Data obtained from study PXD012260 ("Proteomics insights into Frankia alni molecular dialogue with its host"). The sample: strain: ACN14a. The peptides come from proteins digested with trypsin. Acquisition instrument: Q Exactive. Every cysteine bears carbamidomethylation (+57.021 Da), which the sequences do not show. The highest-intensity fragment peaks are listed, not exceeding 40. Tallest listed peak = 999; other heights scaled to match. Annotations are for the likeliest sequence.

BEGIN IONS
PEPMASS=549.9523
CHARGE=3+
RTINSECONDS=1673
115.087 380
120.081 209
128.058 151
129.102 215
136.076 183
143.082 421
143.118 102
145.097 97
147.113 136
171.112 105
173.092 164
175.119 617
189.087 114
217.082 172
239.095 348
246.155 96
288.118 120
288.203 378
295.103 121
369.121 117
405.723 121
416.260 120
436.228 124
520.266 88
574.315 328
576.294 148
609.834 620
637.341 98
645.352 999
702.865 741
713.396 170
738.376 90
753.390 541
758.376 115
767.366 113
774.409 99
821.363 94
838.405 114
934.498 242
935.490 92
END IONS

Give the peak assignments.
y1 +R: 175.119
y2 +I: 288.203
y6: 738.376
y8 +PV: 934.498
y10²⁺ +GR: 574.315
y11²⁺ +A: 609.834
y12²⁺ +A: 645.352
y13²⁺ +D: 702.865
y14²⁺ +T: 753.390
b2 +AA: 143.082
a2: 115.087
internal-AT-CO: 145.097
internal-AT: 173.092
internal-TD-CO: 189.087
internal-TD: 217.082
internal-ATD: 288.118
Y immonium: 136.076

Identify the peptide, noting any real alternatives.
AATDAAGRPVTGYEIR - very strong

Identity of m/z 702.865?
m/z 702.865: y13²⁺, the last 13 residues (DAAGRPVTGYEIR), charge 2+.

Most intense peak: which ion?
m/z: 645.352 | Ion: y12²⁺ | Description: the last 12 residues (AAGRPVTGYEIR), charge 2+

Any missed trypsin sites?
None present.

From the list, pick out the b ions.
b2.